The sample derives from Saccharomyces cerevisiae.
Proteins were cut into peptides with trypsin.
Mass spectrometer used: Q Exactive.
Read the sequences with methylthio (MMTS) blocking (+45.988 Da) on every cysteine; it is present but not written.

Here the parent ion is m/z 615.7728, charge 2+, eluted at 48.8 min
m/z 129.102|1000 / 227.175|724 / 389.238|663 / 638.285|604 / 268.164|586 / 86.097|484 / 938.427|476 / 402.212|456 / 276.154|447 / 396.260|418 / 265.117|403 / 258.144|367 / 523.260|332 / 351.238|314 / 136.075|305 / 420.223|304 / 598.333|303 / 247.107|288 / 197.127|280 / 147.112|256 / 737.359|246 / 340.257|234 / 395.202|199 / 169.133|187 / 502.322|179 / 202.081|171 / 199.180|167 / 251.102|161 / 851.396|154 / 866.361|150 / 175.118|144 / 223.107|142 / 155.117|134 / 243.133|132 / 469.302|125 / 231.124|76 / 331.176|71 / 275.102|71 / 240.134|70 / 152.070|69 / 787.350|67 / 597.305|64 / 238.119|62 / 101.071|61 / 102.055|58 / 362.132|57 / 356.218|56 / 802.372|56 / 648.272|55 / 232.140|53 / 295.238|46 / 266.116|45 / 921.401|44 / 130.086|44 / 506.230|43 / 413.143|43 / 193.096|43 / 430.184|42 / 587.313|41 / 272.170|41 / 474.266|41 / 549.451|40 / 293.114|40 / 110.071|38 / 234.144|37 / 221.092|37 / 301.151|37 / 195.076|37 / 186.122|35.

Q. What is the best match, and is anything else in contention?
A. EYSNVDQYGR
Probability correct: 0.99

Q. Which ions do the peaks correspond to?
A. 175.118 [y1]; 232.140 [y2]; 395.202 [y3]; 523.260 [y4]; 638.285 [y5]; 737.359 [y6]; 851.396 [y7]; 938.427 [y8]; 293.114 [b2]; 506.230 [y4-NH3]; 921.401 [y8-NH3]; 275.102 [b2-H2O]; 362.132 [b3-H2O]; 102.055 [a1]; 265.117 [a2]; 301.151 [int(SNV)]; 101.071 [imm Q]; 136.075 [imm Y]

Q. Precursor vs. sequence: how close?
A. Against the calculated m/z of 615.7729, the error is -0.2 ppm.

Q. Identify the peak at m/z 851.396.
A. m/z 851.396 is assigned as y7, that is, the last 7 residues (NVDQYGR), charge 1+.

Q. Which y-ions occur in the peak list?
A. y1, y2, y3, y4, y5, y6, y7 and y8.